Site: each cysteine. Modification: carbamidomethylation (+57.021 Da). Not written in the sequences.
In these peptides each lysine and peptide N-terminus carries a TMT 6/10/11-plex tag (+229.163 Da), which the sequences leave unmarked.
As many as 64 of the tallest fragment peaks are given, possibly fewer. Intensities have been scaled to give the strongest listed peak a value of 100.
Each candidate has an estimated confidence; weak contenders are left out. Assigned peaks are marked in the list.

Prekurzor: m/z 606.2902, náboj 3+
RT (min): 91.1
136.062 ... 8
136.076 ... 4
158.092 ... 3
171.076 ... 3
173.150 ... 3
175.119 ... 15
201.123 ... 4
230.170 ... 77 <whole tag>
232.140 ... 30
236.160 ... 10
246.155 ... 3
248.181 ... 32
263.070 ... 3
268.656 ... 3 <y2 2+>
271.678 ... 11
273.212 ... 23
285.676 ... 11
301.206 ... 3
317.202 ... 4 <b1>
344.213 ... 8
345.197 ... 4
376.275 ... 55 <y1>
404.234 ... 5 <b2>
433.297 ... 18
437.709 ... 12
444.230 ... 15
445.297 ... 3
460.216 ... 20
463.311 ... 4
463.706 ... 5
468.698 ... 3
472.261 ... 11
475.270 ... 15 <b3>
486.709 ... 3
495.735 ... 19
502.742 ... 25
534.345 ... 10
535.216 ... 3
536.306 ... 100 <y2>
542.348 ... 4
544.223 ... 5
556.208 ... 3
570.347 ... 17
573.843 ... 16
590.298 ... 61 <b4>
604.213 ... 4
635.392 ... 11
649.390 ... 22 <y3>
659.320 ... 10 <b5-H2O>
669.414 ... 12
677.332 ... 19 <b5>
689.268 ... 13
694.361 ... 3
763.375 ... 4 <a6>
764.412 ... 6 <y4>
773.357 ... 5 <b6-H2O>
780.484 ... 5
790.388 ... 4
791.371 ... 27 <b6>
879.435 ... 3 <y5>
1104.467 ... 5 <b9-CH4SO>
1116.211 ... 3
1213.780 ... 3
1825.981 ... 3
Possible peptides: {"SSADSNM[Oxidation]DDICK": "90%"}
Mods: oxidation on M7; Monoisotopic mass: 1815.8385 Da; Precursor mass error: +5.7 ppm; Measured neutral mass: 1815.849 Da; Order not fixed by the main ion series: none

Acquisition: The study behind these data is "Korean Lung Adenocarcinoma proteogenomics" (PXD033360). Organism: Homo sapiens. Sample details: material: lung tissue; clinical group: never-smoker lung adenocarcinoma without EGFR or ALK alteration; extract: tryptic peptides, high-pH reversed-phase fraction, global proteome; fraction: 10. The proteins were cleaved with trypsin. Instrument: Q Exactive; fragmentation: HCD.